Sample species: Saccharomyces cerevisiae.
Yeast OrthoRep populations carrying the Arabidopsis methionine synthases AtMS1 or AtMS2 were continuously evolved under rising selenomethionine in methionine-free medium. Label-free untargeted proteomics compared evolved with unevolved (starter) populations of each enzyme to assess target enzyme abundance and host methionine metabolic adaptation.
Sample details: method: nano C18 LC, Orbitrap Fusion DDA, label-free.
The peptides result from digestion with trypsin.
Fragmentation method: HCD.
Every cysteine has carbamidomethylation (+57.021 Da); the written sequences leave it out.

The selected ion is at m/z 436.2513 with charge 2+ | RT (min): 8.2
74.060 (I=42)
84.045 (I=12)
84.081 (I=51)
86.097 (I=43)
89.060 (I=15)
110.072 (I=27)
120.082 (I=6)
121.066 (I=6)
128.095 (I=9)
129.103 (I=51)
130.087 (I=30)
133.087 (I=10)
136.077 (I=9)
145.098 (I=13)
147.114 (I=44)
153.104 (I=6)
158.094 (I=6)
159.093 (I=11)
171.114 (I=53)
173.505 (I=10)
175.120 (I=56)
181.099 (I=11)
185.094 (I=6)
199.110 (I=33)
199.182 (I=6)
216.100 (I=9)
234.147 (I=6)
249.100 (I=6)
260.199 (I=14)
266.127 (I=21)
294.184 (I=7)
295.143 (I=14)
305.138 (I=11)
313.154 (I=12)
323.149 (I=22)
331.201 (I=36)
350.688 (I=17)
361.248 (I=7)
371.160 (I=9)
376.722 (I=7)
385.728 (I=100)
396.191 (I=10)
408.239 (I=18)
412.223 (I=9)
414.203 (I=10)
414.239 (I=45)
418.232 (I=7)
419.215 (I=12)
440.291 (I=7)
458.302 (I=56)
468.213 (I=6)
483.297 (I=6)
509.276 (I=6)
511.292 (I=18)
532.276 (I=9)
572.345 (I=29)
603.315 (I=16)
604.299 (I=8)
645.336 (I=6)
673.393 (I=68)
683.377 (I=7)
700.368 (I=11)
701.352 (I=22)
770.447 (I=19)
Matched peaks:
y1: 147.114
y2: 260.199
y3: 361.248
y4: 458.302
y5: 572.345
y6: 673.393
y7: 770.447
y7^2+: 385.728
b2: 199.110
b4: 414.203
y1-18: 129.103
y1-17: 130.087
y4-18: 440.291
y7-18^2+: 376.722
b2-18: 181.099
b4-18: 396.191
a1: 74.060
a2: 171.114
internal TN: 216.100
internal PTN-18: 295.143
internal PTN: 313.154
imm(K-17): 84.081
imm(L/I): 86.097
Interpretation: TPTNPTLK
Est. probability: 99%
Modifications: none; Elemental formula: C38H66N10O13; Precursor mass error: +8.0 ppm; Protein match: Cystathionine gamma-lyase (CYS3, P31373); Residues: 147-154; Neutral mass: 870.488 Da; Termini: one end was not made by the enzyme; Residues whose order the peaks leave open: none